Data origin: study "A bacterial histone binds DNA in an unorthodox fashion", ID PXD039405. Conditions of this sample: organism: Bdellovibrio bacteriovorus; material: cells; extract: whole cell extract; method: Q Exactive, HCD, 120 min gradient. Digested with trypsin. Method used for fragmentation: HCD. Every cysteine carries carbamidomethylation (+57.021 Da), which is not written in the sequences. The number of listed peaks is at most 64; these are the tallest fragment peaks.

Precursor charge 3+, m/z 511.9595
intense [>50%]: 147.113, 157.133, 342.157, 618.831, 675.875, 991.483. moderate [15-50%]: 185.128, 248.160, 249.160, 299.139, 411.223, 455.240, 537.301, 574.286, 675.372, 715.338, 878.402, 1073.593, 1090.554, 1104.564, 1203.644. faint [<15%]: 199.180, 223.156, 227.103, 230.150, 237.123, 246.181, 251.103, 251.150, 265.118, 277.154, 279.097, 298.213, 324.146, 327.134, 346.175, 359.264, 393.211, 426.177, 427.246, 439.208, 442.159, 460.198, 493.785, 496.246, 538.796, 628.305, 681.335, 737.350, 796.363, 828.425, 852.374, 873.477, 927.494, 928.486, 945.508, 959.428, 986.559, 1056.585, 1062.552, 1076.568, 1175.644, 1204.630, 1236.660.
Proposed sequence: ALLYSINREDLVK [0.99]
Modifications: none | Precursor mass error: +0.3 ppm | Explained intensity: 42% | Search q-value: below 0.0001 | Protein: ABC transporter, substrate binding protein (appA, Q6ML31) | Neutral mass: 1532.857 Da
Ion assignments: a2 = 157.133, y11^2 iso1 = 675.875, y1 = 147.113, y10^2 = 618.831, b2 = 185.128, y11^2 = 675.372, y9 = 1073.593, y9^2 = 537.301, y2 = 246.181, y3 = 359.264, y7 = 873.477, y10 = 1236.660, y8 = 986.559, b3 = 298.213, y8^2 = 493.785
Another precursor seems to contribute: GFHIPEDYYYTK (3+, m/z 511.57): y2 = 248.160, b3 = 342.157, y3 = 411.223, b4 = 455.240, y4 = 574.286, b6 = 681.335, y5 = 737.350, b7 = 796.363, y6 = 852.374, b8 = 959.428